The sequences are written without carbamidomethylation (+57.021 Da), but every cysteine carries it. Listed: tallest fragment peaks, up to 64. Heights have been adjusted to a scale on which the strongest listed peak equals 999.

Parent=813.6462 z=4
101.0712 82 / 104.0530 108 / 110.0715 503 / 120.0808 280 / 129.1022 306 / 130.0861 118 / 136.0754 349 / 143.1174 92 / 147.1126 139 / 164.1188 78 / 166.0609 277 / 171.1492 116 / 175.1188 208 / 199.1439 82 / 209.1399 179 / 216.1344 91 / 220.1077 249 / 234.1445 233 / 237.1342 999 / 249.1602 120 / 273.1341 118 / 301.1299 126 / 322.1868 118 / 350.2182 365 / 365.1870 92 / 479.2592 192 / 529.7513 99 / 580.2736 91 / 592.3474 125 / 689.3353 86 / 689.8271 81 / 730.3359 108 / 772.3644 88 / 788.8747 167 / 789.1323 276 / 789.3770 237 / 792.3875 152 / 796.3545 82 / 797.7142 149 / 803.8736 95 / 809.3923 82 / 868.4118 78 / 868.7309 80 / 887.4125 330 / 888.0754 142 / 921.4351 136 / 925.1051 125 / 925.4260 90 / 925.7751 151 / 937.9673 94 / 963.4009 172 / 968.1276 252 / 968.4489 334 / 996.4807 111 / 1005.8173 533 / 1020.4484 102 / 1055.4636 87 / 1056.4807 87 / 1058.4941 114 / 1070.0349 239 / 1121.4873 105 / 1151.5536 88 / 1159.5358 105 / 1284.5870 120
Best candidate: VHIEIGPDGRVTGEADVEFATHEDAVAAMSK [90%]
Formula: C139H219N39O49S
Bond coverage: 15 of 30
Protein match: Heterogeneous nuclear ribonucleoprotein H (HNRNPH1, P31943)
Residues: 317-347
Protein's organism: Homo sapiens
Peaks accounted for:
104.0530	M immonium
110.0715	H immonium
120.0808	F immonium
129.1022	y1-H2O
130.0861	y1-NH3
147.1126	y1
209.1399	a2
216.1344	y2-H2O
234.1445	y2
237.1342	b2
350.2182	b3
365.1870	y3
479.2592	b4
529.7513	y10++
580.2736	y11++
592.3474	b5
689.3353	y13++
788.8747	y30++++
789.1323	y30++++ 13C
789.3770	y30++++ 13C2
792.3875	y8
797.7142	y23+++
809.3923	precursor-NH3++++
868.4118	y25+++
887.4125	y26+++
921.4351	y9
925.1051	y27+++
937.9673	b18++
968.1276	y28+++
1005.8173	y29+++
1058.4941	y10
1159.5358	y11

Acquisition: The sample derives from Homo sapiens. Recorded for this sample: material: cell line; strain: OVCA433. The enzyme used for digestion was trypsin. Fragmentation: HCD.